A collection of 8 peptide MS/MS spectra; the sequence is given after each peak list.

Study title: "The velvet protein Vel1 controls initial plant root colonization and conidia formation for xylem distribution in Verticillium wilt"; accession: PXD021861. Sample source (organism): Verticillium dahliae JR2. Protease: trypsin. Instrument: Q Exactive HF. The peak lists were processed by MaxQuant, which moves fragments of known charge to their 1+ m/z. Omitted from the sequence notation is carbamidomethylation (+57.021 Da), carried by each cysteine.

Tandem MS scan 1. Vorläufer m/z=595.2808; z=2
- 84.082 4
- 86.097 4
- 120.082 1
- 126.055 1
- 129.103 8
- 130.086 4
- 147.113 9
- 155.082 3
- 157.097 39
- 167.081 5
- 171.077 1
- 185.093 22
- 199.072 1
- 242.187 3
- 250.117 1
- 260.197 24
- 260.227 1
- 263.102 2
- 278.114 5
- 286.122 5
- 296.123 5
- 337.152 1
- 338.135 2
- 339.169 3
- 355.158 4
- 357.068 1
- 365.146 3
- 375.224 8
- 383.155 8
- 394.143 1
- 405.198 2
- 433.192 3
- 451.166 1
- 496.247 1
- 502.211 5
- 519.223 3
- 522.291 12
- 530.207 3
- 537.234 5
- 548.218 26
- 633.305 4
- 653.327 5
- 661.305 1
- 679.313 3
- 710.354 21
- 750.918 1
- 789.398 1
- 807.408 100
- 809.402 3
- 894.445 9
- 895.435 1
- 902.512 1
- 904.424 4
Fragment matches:
147.113: y1
260.197: y2
375.224: y3
522.291: y4
653.327: y5
710.354: y6
807.408: y7
894.445: y8
496.247: y9++
199.072: b2
296.123: b3
383.155: b4
537.234: b6
129.103: y1-H2O
130.086: y1-NH3
242.187: y2-H2O
789.398: y7-H2O
278.114: b3-H2O
365.146: b4-H2O
519.223: b6-H2O
171.077: a2
355.158: a4
155.082: int(PG)
157.097: int(SP-CO)
167.081: int(SP-H2O)
185.093: int(SP)
263.102: int(FD)
286.122: int(PGM)
339.169: int(PSPG)
394.143: int(MFD)
433.192: int(PGMF)
451.166: int(GMFD)
548.218: int(PGMFD)
661.305: int(PGMFDL)
84.082: Imm-K-NH3
86.097: Imm-L/I
120.082: Imm-F
Putative peptide: (pyro)-QSPSPGMFDLK [99%]
Modified residues: cyclisation to pyroglutamate on the N-terminus; Neutral mass: 1188.547 Da

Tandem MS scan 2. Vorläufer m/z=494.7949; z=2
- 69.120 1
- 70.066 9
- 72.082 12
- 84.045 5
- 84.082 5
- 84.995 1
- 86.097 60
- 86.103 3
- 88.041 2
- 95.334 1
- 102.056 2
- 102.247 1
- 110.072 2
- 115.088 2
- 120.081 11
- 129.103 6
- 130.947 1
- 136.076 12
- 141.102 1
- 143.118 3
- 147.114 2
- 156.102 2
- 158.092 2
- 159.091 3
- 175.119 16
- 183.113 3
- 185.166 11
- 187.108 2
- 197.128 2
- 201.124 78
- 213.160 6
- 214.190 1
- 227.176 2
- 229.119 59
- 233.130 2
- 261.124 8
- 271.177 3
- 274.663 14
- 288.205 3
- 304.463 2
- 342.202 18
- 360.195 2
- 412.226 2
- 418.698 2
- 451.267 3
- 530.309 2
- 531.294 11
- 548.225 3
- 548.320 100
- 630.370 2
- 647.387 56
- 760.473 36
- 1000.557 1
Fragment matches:
175.119: y1
288.205: y2
451.267: y3
548.320: y4
274.663: y4++
647.387: y5
760.473: y6
229.119: b2
342.202: b3
158.092: y1-NH3
271.177: y2-NH3
530.309: y4-H2O
531.294: y4-NH3
88.041: a1
201.124: a2
185.166: int(IV-CO)
197.128: int(VP)
213.160: int(IV)
227.176: int(LI)
233.130: int(PY-CO)
261.124: int(PY)
360.195: int(VPY)
70.066: Imm-P
72.082: Imm-V
86.097: Imm-L/I
136.076: Imm-Y
Putative peptide: DLIVPYIR [99%]
Modified residues: none; Neutral mass: 987.575 Da

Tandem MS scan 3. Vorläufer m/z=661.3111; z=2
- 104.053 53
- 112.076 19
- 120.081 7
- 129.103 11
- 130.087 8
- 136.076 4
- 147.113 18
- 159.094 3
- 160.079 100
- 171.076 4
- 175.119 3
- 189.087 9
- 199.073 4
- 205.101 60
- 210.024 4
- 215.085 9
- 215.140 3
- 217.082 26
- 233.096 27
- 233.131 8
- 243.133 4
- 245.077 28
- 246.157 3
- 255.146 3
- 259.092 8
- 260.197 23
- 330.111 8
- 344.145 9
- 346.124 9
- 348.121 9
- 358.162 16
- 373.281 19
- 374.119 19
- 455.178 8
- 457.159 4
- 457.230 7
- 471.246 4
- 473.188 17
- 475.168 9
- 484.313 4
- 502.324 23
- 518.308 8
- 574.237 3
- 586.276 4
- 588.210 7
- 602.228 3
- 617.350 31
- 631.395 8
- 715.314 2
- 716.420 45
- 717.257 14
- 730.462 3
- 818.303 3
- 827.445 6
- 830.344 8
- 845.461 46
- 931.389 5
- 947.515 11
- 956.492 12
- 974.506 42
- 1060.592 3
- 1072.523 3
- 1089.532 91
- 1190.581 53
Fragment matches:
147.113: y1
260.197: y2
373.281: y3
502.324: y4
617.350: y5
716.420: y6
845.461: y7
974.506: y8
1089.532: y9
1190.581: y10
233.096: b2
348.121: b3
129.103: y1-H2O
130.087: y1-NH3
484.313: y4-H2O
827.445: y7-H2O
956.492: y8-H2O
215.085: b2-H2O
330.111: b3-H2O
205.101: a2
189.087: int(TD-CO)
199.073: int(TD-H2O)
215.140: int(EL-CO)
217.082: int(TD)
243.133: int(EL)
245.077: int(DE)
259.092: int(EE)
344.145: int(EVD)
346.124: int(TDE)
358.162: int(EEV)
374.119: int(DEE)
457.230: int(VDEL)
471.246: int(DELL)
473.188: int(DEEV)
475.168: int(TDEE)
104.053: Imm-M
Putative peptide: MTDEEVDELLK [99%]
Modified residues: none; Neutral mass: 1320.608 Da

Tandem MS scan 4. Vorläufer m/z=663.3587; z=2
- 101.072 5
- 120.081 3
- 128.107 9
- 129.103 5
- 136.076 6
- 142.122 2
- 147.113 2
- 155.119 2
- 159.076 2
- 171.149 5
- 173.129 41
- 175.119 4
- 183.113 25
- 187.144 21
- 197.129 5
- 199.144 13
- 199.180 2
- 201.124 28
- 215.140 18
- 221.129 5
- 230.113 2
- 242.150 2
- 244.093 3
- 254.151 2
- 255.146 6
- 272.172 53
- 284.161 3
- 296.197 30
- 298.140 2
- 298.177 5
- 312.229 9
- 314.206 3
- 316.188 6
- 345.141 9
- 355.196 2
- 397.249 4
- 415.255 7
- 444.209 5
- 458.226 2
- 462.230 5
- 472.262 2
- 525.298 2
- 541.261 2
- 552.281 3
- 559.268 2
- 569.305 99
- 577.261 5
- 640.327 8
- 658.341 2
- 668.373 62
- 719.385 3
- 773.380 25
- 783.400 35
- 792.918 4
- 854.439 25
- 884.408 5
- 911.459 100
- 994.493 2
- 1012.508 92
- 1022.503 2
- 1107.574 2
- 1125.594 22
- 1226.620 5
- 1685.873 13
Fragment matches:
175.119: y1
272.172: y2
569.305: y5
668.373: y6
783.400: y7
854.439: y8
911.459: y9
1012.508: y10
1125.594: y11
201.124: b2
314.206: b3
415.255: b4
658.341: b7
255.146: y2-NH3
552.281: y5-NH3
994.493: y10-H2O
1107.574: y11-H2O
183.113: b2-H2O
296.197: b3-H2O
397.249: b4-H2O
640.327: b7-H2O
173.129: a2
159.076: int(TG)
187.144: int(TL-CO)
197.129: int(VP)
215.140: int(TL)
230.113: int(TGA)
244.093: int(GAD)
298.140: int(PAE)
298.177: int(TLT-H2O)
316.188: int(TLT)
345.141: int(TGAD)
Putative peptide: VTLTGADVPAEPR [99%]
Modified residues: none; Neutral mass: 1324.703 Da

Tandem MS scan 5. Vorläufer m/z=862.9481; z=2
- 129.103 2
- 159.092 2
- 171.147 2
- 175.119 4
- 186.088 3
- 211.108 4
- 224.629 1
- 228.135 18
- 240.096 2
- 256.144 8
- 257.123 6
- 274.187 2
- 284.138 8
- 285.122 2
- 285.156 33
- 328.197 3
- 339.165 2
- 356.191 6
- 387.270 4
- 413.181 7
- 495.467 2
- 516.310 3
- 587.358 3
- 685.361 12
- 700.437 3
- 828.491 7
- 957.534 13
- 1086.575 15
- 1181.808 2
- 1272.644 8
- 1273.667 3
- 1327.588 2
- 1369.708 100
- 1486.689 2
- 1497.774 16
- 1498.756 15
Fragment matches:
175.119: y1
274.187: y2
387.270: y3
516.310: y4
587.358: y5
700.437: y6
828.491: y7
957.534: y8
1086.575: y9
1272.644: y10
1369.708: y11
685.361: y11++
1497.774: y13
228.135: b2
285.156: b3
356.191: b4
211.108: b2-NH3
339.165: b4-NH3
328.197: a4
186.088: int(QG)
256.144: int(PW-CO)
257.123: int(QGA)
284.138: int(PW)
413.181: int(PWE)
159.092: Imm-W
Putative peptide: VQGAPWEEQLAEIVR [99%]
Modified residues: none; Neutral mass: 1723.882 Da

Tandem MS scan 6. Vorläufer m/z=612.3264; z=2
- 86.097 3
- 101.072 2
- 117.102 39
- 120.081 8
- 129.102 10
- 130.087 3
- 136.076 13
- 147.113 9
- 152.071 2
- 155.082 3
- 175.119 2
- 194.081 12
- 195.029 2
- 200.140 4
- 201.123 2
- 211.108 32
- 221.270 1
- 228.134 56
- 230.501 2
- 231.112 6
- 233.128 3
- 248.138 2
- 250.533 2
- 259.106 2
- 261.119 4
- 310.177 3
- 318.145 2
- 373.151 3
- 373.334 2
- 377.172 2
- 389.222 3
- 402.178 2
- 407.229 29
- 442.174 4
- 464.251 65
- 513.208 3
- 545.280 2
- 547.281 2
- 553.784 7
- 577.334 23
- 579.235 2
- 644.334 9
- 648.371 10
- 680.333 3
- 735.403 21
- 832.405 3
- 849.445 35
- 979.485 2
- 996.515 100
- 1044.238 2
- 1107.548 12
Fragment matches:
147.113: y1
310.177: y2
407.229: y3
464.251: y4
577.334: y5
648.371: y6
735.403: y7
849.445: y8
996.515: y9
228.134: b2
129.102: y1-H2O
130.087: y1-NH3
979.485: y9-NH3
1107.548: y10-NH3
553.784: y10-H2O++
211.108: b2-NH3
200.140: a2
155.082: int(GP)
318.145: int(GPY)
86.097: Imm-L/I
101.072: Imm-Q
120.081: Imm-F
136.076: Imm-Y
Putative peptide: VQFNSALGPYK [99%]
Modified residues: none; Neutral mass: 1222.638 Da

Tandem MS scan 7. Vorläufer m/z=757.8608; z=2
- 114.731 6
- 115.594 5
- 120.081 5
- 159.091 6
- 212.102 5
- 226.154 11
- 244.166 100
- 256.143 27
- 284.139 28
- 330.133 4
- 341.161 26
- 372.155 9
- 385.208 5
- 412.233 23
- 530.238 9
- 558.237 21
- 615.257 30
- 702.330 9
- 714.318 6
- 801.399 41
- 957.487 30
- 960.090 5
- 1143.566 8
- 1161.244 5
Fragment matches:
244.166: y2
702.330: y6
801.399: y7
957.487: y9
1143.566: y10
372.155: b3
558.237: b4
615.257: b5
714.318: b6
226.154: y2-H2O
530.238: a4
256.143: int(PW-CO)
284.139: int(PW)
341.161: int(PWG)
385.208: int(GVVE)
159.091: Imm-W
Putative peptide: (pyro)-QYPWGVVEVDDPK [99%]
Modified residues: cyclisation to pyroglutamate on the N-terminus; Neutral mass: 1513.707 Da

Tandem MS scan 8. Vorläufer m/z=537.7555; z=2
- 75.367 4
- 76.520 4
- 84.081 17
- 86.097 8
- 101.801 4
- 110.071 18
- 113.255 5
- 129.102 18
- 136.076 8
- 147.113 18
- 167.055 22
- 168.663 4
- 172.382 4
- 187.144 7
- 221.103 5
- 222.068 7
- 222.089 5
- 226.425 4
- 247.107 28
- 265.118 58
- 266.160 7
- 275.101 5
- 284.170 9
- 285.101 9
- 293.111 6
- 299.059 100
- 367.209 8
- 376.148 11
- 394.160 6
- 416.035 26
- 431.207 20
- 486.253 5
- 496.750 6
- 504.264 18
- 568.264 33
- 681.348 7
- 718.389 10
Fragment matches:
147.113: y1
284.170: y2
431.207: y3
568.264: y4
681.348: y5
293.111: b2
394.160: b3
129.102: y1-H2O
266.160: y2-H2O
367.209: y3-CH4SO
504.264: y4-CH4SO
275.101: b2-H2O
376.148: b3-H2O
265.118: a2
84.081: Imm-K-NH3
86.097: Imm-L/I
110.071: Imm-H
136.076: Imm-Y
Putative peptide: EYTIHM(ox)HK [99%]
Modified residues: oxidation on M6; Neutral mass: 1073.496 Da